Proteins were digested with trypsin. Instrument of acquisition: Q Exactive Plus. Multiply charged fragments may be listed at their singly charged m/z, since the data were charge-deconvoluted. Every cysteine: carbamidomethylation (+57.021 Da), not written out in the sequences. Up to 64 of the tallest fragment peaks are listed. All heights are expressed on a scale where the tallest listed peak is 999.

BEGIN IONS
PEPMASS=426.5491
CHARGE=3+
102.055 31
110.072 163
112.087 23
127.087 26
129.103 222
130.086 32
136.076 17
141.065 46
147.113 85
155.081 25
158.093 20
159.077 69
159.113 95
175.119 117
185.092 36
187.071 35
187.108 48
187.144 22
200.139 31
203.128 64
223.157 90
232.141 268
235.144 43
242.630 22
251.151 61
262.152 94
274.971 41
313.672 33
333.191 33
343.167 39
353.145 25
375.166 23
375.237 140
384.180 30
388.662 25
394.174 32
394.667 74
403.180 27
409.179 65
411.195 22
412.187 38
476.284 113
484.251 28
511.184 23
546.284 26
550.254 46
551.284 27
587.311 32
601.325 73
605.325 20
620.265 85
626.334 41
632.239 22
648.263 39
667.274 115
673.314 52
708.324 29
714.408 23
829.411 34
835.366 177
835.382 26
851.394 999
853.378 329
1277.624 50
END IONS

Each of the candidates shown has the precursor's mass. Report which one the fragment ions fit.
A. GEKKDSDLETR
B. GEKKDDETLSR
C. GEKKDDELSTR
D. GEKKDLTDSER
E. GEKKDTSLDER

Pick B, GEKKDDETLSR. Matching the b and y ions to the spectrum gives 4 for A, 9 for B, 7 for C, 4 for D and 4 for E.

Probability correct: 0.99
Assigned peaks:
102.055: immonium E
112.087: immonium R-NH3
158.093: y1-NH3
159.077: a2
175.119: y1
187.071: b2
262.152: y2
375.237: y3
476.284: y4
546.284: y9++
587.311: y5-H2O
605.325: y5
673.314: b6
835.382: y7